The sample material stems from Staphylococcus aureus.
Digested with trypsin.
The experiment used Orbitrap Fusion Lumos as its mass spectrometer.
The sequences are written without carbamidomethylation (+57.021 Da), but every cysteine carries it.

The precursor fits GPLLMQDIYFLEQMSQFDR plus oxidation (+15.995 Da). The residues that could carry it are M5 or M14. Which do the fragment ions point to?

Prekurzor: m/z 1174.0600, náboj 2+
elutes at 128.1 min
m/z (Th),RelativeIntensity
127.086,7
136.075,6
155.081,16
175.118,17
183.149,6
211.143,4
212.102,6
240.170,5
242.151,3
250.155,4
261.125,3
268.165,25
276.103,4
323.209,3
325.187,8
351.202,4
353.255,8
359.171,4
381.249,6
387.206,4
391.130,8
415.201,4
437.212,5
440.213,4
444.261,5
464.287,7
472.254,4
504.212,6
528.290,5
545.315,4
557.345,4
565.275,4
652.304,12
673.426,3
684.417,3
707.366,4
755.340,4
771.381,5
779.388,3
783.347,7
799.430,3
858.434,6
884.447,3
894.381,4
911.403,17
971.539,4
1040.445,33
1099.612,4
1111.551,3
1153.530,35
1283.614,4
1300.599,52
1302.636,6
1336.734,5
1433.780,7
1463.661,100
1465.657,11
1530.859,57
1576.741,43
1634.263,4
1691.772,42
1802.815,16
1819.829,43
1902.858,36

ion(s): y10 at 1300.599, y11 at 1463.661 and y12 at 1576.741 | fits: M5 | does not fit: M14. The residue carrying it is M5: GPLLM(ox)QDIYFLEQMSQFDR.

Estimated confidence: secure, 99%
Peak identities: a2 (127.09); Y immonium (136.08); b2 (155.08); y1 (175.12); int PL-CO (183.15); int PL (211.14); a3 (240.17); b3-H2O (250.16); int LM(ox) (261.13); b3 (268.17); int M(ox)Q (276.10); a4 (353.26); b4 (381.25); int M(ox)QD (391.13); y3 (437.21); b5-CH4SO (464.29); int LM(ox)QD (504.21); y4 (565.28); y5 (652.30); y6 (783.35); b8 (884.45); y7-NH3 (894.38); y7 (911.40); y8 (1040.45); y9 (1153.53); y10 (1300.60); y11 (1463.66); y12 (1576.74); y13 (1691.77); y14-NH3 (1802.82); y14 (1819.83); y15-CH4SO (1902.86)